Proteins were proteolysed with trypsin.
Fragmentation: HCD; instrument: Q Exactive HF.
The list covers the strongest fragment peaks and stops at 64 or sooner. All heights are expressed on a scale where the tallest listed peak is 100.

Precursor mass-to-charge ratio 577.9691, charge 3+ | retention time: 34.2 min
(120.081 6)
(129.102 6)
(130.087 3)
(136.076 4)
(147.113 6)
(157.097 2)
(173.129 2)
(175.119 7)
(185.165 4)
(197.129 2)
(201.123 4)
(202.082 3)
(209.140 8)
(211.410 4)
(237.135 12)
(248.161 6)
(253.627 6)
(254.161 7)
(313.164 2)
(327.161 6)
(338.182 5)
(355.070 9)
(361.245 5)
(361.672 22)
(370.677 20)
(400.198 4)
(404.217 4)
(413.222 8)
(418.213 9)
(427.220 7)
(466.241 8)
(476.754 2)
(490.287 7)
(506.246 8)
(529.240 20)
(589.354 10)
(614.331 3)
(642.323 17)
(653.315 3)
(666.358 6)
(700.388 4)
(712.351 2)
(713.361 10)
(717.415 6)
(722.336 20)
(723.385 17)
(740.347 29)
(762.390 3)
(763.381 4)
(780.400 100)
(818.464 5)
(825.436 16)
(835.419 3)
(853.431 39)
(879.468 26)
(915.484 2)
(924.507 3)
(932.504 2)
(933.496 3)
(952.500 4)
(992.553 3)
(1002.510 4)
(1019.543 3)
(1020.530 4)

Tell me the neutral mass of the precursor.
In daltons, 1730.885, from (m/z − 1.00728) × 3.

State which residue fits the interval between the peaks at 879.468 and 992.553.
With a residue mass of 113.084, leucine or isoleucine (L/I) matches the gap of 113.085.

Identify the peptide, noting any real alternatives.
RPHDFSLVGGSLQYR [very high]

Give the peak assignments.
780.40  y7
853.43  b7
740.35  b6
879.47  y8
361.67  b6-H2O++
370.68  b6++
722.34  b6-H2O
723.39  y6
825.44  a7
237.14  b2-NH3
418.21  b7-H2O++
466.24  y3
506.25  b4
427.22  b7++
254.16  b2
175.12  y1
327.16  b5++
666.36  y5
253.63  b4++
129.10  int VG-CO
120.08  imm F
338.18  y2
136.08  imm Y
952.50  b8
201.12  int SL
762.39  y7-H2O
202.08  int GGS
992.55  y9
924.51  a8
653.32  b5
835.42  b7-H2O
157.10  int VG
476.75  b8++
712.35  a6
173.13  int SL-CO

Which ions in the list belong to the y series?
y1, y2, y3, y5, y6, y7, y8 and y9.

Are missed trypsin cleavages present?
Count: 0.

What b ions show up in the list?
b2, b4, b5, b6, b7 and b8.